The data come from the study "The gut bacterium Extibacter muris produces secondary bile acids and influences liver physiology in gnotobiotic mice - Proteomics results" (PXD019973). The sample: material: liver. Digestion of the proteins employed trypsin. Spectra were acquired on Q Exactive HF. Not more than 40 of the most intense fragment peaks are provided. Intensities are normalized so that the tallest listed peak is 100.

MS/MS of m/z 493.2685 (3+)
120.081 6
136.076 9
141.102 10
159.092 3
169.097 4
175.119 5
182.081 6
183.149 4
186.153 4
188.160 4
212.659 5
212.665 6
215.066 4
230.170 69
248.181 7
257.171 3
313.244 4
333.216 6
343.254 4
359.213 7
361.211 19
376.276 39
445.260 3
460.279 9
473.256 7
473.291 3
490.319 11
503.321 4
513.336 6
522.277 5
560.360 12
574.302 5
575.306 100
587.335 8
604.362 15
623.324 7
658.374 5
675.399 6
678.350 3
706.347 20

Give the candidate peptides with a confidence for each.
{"(tmt)-MVDMPANNK(tmt)": 0.99}

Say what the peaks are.
| m/z | ion |
|---|---|
| 575.306 | b3 |
| 230.170 | tag ion |
| 376.276 | y1 |
| 706.347 | b4 |
| 361.211 | b1 |
| 604.362 | y3 |
| 490.319 | y2 |
| 141.102 | internal-PA-CO |
| 460.279 | b2 |
| 587.335 | y3-NH3 |
| 333.216 | a1 |
| 675.399 | y4 |
| 658.374 | y4-NH3 |
| 169.097 | internal-PA |
| 473.291 | y2-NH3 |
| 678.350 | a4 |

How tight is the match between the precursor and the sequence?
Referenced to the computed m/z of 493.2684, the error is +0.1 ppm.